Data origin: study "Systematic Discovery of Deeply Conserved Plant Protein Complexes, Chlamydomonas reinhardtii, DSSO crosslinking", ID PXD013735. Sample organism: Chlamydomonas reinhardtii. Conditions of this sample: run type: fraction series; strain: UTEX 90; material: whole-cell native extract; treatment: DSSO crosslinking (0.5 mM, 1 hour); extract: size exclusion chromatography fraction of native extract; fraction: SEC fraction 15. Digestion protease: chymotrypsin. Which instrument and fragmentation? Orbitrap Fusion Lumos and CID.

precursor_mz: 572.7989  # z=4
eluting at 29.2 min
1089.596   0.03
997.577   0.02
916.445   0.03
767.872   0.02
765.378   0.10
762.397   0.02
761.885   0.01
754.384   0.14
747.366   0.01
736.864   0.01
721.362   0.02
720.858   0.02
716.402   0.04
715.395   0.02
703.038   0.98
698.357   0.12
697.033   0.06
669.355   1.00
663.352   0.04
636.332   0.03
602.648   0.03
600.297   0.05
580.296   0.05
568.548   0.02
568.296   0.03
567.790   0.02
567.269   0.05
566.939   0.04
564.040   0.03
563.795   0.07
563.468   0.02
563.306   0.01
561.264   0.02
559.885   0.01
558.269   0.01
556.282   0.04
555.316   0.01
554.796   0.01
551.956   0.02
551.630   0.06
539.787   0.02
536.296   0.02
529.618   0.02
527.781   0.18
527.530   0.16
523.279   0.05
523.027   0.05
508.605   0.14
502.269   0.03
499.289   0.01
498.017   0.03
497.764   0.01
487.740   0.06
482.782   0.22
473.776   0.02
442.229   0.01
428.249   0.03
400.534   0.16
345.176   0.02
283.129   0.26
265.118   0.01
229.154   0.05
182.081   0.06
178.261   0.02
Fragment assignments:
y1: 182.08
y2: 283.13
y7: 765.38
y10: 1089.60
b11++: 600.30
b11+++: 400.53
b13++: 698.36
b14+++: 508.61
b17+++: 602.65
b18+++: 636.33
b19+++: 669.36
b20+++: 703.04
y2-H2O: 265.12
y7-H2O: 747.37
y10-H2O++: 536.30
prec-H2O++++: 568.30
prec-H2O++++ M+1: 568.55
Proposed peptide: DGN[Deamidated]GRRSARIDPVKPGQTVTY, fair